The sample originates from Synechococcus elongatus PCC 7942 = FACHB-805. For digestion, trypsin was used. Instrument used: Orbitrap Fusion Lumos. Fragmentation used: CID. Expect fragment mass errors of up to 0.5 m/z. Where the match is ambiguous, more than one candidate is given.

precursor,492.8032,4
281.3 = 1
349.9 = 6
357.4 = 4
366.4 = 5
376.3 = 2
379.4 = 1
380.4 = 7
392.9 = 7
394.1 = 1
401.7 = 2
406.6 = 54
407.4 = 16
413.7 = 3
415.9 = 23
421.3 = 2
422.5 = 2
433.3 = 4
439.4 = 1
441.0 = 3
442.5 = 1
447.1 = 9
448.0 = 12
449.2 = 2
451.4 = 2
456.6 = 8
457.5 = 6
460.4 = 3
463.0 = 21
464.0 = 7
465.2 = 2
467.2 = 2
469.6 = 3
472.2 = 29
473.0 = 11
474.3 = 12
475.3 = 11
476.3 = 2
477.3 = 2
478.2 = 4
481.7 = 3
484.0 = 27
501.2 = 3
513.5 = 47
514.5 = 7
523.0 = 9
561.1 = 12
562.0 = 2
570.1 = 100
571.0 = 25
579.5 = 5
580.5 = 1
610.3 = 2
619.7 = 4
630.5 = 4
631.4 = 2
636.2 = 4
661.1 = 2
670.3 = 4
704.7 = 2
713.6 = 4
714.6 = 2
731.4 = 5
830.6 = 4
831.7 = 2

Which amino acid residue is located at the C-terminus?
That is lysine (K).

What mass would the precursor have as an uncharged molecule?
Using (m/z − 1.00728) × 4, the mass is 1967.184 Da.

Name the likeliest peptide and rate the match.
(+229.16)-SALETVLTILHAGGK(+229.16)
Probability: 0.99
Alternative assignments: -

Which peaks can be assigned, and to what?
m/z 433.3: y2+
m/z 406.6: y6++
m/z 463.0: y7++
m/z 513.5: y8++
m/z 570.1: y9++
m/z 447.1: y11+++
m/z 501.2: b3+
m/z 630.5: b4+
m/z 731.4: b5+
m/z 830.6: b6+
m/z 415.9: b6++
m/z 523.0: b8++
m/z 579.5: b9++
m/z 472.2: b7++ or y3-H2O+
m/z 561.1: y4+ or y9-H2O++
m/z 631.4: b4+ isotope
m/z 831.7: b6+ isotope

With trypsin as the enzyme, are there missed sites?
No missed sites.

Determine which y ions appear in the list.
y2, y6, y7, y8, y9 and y11.

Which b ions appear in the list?
b3, b4, b5, b6, b8 and b9.

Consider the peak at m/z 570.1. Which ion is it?
m/z 570.1, ion y9++, the last 9 residues (LTILHAGGK), charge 2+.